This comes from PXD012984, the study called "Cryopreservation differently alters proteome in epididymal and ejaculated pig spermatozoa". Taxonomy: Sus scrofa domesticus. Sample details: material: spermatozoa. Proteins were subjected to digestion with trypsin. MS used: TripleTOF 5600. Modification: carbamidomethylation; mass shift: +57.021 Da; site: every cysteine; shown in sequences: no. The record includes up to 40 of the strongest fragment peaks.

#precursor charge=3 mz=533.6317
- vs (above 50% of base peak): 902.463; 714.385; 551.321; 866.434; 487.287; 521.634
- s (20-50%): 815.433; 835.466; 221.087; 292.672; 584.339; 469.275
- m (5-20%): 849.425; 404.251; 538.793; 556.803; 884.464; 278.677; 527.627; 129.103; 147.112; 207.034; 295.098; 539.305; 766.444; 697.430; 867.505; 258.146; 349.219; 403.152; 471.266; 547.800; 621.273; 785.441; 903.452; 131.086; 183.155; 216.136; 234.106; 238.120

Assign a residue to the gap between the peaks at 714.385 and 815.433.
Observed difference: 101.048. Matching residue: threonine (T). Residue mass: 101.048.

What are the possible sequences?
SKTGLPLSTYFSAVK 0.99

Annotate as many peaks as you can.
129.103 → y1-H2O+
147.112 → y1+
216.136 → b2+
258.146 → internal-SAV
292.672 → b6++
349.219 → b7++
404.251 → y4+
469.275 → b5-H2O+
487.287 → b5+
527.627 → prec-H2O+++
547.800 → y10-H2O++
551.321 → y5+
556.803 → y10++
584.339 → b6+
697.430 → b7+
714.385 → y6+
766.444 → b8-H2O+
815.433 → y7+
867.505 → b9-H2O+
884.464 → y8-H2O+
902.463 → y8+